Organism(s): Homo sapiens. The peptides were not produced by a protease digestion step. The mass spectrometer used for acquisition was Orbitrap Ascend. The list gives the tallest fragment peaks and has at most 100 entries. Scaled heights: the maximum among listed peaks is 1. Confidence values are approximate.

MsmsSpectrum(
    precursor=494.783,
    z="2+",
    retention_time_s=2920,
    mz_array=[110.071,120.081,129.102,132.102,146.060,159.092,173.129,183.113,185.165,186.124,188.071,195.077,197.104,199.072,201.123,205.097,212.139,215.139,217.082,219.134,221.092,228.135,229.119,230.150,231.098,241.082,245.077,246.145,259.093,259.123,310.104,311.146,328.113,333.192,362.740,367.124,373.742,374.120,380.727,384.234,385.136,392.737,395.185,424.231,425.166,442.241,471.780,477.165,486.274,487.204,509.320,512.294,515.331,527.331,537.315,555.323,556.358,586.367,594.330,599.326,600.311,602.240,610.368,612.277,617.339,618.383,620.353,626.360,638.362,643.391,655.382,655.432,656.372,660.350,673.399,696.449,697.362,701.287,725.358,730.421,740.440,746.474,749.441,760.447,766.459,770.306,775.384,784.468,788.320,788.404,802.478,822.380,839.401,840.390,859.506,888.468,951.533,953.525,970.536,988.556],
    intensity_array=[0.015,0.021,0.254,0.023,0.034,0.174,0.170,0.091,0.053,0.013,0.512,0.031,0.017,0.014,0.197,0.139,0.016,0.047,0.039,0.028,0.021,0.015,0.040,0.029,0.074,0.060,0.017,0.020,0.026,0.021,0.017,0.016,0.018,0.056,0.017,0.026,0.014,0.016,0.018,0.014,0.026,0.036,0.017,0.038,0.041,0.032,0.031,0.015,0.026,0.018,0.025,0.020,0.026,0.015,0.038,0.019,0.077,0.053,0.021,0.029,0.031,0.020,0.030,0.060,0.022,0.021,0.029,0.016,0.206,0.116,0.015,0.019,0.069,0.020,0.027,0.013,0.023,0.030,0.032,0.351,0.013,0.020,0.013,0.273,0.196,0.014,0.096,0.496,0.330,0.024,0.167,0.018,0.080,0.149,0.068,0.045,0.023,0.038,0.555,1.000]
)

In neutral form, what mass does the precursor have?
987.551 Da = 2 × (m/z − 1.00728).

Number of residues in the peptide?
8 residues long.

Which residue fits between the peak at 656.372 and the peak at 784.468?
Subtraction gives 128.096, which matches the residue mass of lysine (K) (128.095).

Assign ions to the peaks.
205.10: y1 | 333.19: y2 | 760.45: y6 | 380.73: y6²⁺ | 229.12: b2 | 442.24: b4 | 555.32: b5 | 656.37: b6 | 784.47: b7 | 392.74: b7²⁺ | 424.23: b4-H2O | 537.32: b5-H2O | 638.36: b6-H2O | 766.46: b7-H2O | 201.12: a2 | 527.33: a5 | 486.27: prec-NH3²⁺ | 988.56: prec | 159.09: imm W

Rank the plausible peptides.
EVGRITKW 0.99
Probable co-eluting peptide: EESGARINI (2+, m/z 494.76): 132.10: y1 | 246.15: y2 | 259.09: b2 | 515.33: y4 | 586.37: y5 | 643.39: y6 | 730.42: y7